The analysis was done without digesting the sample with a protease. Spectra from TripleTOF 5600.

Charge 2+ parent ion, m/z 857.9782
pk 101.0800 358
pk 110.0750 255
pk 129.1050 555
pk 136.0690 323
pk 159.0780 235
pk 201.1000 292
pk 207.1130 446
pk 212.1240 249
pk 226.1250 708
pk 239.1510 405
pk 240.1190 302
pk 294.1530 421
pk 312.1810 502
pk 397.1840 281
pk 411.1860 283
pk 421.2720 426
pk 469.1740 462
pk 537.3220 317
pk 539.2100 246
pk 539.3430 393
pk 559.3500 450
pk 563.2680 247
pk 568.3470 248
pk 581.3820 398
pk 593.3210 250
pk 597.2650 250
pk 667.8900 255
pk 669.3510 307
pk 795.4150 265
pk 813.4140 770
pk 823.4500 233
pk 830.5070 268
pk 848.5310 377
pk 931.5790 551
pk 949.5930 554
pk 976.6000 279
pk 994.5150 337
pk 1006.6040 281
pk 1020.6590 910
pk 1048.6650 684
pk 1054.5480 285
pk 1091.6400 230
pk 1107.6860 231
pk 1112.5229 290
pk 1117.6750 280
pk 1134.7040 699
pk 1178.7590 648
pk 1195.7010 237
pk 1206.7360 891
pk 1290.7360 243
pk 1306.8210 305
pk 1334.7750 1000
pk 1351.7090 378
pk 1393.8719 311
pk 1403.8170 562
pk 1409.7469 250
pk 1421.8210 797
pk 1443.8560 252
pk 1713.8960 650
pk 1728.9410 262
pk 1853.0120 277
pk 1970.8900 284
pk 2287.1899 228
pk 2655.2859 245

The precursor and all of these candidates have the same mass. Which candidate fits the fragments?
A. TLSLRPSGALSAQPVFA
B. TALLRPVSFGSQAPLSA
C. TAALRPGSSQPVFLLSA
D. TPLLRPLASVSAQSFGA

The peptide is TPLLRPLASVSAQSFGA (D).

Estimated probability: 0.99
Fragment ions:
294.1530: y3+
559.3500: b11-H2O++
563.2680: y6-NH3+
568.3470: b11++
581.3820: b5+
667.8900: b13++
931.5790: b9-H2O+
949.5930: b9+
1020.6590: a10+
1048.6650: b10+
1117.6750: b11-H2O+
1206.7360: b12+
1290.7360: y13+
1334.7750: b13+
1403.8170: y14+
1421.8210: b14+